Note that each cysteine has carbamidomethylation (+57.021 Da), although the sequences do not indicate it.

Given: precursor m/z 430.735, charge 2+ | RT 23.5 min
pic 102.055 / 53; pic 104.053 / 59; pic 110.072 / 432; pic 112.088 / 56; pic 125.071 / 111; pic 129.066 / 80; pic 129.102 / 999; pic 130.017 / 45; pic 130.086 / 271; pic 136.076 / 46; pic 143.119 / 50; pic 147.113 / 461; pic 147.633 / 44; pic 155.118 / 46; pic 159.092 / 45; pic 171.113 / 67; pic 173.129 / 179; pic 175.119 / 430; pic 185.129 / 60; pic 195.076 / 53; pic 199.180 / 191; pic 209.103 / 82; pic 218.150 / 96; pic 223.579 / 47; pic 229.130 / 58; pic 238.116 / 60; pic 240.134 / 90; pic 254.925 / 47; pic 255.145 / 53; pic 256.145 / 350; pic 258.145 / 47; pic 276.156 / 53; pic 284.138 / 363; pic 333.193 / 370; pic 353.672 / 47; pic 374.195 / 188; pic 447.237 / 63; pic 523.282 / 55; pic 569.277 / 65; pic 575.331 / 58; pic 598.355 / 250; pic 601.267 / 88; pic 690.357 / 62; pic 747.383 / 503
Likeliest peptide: IGDKNWK, probability 0.99
Modified residues: none | Intensity explained: 46% | Observed mass: 859.455 Da | Stretches of unproven order: none
Assignments: 129.102: y1-H2O+, 747.383: y6+, 147.113: y1+, 333.193: y2+, 130.086: y1-NH3+, 374.195: y6++, 171.113: b2+, 447.237: y3+, 690.357: y5+, 575.331: y4+, 143.119: a2+, 258.145: a3+, 159.092: Imm-W

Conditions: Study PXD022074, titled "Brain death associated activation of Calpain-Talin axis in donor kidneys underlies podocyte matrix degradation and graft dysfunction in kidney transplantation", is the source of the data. Biological source: Homo sapiens. Sample conditions: run type: fraction series; material: kidney cortex biopsy, pooled; fraction: gel slice 05. Protease for the digest: trypsin. MS instrument: Q Exactive HF.